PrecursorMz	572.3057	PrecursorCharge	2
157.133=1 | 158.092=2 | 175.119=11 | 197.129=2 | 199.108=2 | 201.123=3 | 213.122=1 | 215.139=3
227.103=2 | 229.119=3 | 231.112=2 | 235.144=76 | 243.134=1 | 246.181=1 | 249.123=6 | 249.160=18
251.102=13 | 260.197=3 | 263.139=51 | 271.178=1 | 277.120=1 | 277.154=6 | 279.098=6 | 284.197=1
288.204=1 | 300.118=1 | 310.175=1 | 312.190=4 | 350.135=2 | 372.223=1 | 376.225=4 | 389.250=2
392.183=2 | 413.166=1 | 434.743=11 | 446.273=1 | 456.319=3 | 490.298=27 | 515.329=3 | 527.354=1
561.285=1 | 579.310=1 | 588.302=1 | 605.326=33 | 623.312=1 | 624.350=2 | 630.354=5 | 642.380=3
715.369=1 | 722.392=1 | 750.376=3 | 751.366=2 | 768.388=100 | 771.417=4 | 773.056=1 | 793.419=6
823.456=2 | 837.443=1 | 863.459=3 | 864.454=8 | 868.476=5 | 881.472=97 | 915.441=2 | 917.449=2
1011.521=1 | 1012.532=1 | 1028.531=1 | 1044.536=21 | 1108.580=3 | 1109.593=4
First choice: VYIYDTTLR
Confidence: very high, 99%
Precursor mass error: -0.3 ppm; Matched intensity: 79%; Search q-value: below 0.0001; From protein: (R)-citramalate synthase (cimA, O66682); Location: 5-13; Precursor neutral mass: 1142.597 Da; Order not fixed by the main ion series: none
Peak assignments:
y(6)+ 768.388
y(7)+ 881.472
a(2)+ 235.144
b(2)+ 263.139
y(5)+ 605.326
y(4)+ 490.298
y(8)+ 1044.536
internal YI-CO 249.160
y(1)+ 175.119
y(7)-NH3+ 864.454
internal YI 277.154
b(3)+ 376.225
y(6)-H2O+ 750.376
internal TL 215.139
y(7)-H2O+ 863.459
y(3)+ 389.250
y(6)-NH3+ 751.366
y(1)-NH3+ 158.092
internal IYD 392.183
internal TL-H2O 197.129
y(5)-NH3+ 588.302
y(2)-NH3+ 271.178
y(3)-NH3+ 372.223
y(2)+ 288.204
Likely co-fragmented peptide: DYAYDIVQR, 2+, precursor 571.78. Ions: b(2)+ 279.098, b(3)+ 350.135, y(4)+ 515.329, y(5)+ 630.354, y(6)+ 793.419

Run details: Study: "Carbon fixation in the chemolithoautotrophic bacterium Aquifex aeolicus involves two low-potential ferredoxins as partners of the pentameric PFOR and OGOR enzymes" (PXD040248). The material is from Aquifex aeolicus. Conditions of this sample: strain: VF5; material: cells; medium: SME mineral medium with thiosulfate under H2/CO2; time: late exponential phase; extract: total protein extract (5% SDS), S-Trap digestion. The protease used was trypsin. Instrument and fragmentation method: Q Exactive, HCD.